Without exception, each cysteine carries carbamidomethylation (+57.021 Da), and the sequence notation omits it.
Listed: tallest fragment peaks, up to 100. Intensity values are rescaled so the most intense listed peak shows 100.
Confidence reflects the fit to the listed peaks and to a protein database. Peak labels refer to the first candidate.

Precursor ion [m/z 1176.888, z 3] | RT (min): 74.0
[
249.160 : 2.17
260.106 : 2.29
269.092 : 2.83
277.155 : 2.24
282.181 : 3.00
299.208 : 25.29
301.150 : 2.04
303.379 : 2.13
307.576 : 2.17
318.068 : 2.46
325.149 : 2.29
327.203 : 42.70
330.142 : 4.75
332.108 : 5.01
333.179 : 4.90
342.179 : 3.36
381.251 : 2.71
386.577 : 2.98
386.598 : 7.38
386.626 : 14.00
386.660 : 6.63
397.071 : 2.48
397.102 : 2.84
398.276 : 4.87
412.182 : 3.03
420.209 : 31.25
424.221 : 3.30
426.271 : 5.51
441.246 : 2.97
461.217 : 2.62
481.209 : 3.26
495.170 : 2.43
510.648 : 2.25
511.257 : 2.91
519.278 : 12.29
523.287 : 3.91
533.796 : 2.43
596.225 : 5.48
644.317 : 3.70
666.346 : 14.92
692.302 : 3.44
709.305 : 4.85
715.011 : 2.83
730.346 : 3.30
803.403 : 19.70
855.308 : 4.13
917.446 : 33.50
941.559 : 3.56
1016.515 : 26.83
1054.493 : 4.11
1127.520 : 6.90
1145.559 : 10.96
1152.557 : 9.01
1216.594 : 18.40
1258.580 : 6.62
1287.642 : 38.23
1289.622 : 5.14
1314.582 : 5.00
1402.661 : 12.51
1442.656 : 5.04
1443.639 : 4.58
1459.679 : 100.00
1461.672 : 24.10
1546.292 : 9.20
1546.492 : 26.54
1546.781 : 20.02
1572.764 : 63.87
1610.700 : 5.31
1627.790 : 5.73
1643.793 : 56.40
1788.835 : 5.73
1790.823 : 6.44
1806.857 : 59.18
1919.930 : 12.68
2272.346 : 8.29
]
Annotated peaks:
| m/z | ion |
|---|---|
| 249.16 | YI-CO internal |
| 260.11 | QM internal |
| 277.16 | YI internal |
| 299.21 | a(4) |
| 301.15 | VNS internal |
| 327.20 | b(4) |
| 330.14 | NSQ internal |
| 332.11 | SDE internal |
| 333.18 | y(3) |
| 398.28 | a(5) |
| 420.21 | y(4) |
| 426.27 | b(5) |
| 495.17 | SDEY internal |
| 511.26 | YIYA internal |
| 519.28 | y(5) |
| 523.29 | b(6)-NH3 |
| 644.32 | y(12)++ |
| 666.35 | y(6) |
| 730.35 | y(14)++ |
| 803.40 | y(7) |
| 917.45 | y(8) |
| 1016.52 | y(9) |
| 1145.56 | y(10) |
| 1216.59 | y(11) |
| 1287.64 | y(12) |
| 1402.66 | y(13) |
| 1442.66 | y(14)-NH3 |
| 1459.68 | y(14) |
| 1572.76 | y(15) |
| 1643.79 | y(16) |
| 1806.86 | y(17) |
Peptide call: GGIVVNSQMQTSDEYIYALGDAAEVNHFVSGEK 99%
Molecular formula: C153H234N40O54S; Theoretical neutral mass: 3527.6515 Da; Protein: Pyridine nucleotide-disulfide oxidoreductase (FUT82_17000, A0A0B7GSM5); Position in protein: 261-293

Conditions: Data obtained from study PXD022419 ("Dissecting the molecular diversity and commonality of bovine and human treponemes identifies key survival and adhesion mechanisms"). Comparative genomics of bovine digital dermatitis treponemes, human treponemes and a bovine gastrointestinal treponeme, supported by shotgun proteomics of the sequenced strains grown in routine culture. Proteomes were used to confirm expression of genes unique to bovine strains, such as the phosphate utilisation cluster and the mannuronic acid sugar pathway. Sample conditions: organism: Treponema phagedenis; material: cell pellet. Cleaved with trypsin. Mass spectrometer: Q Exactive.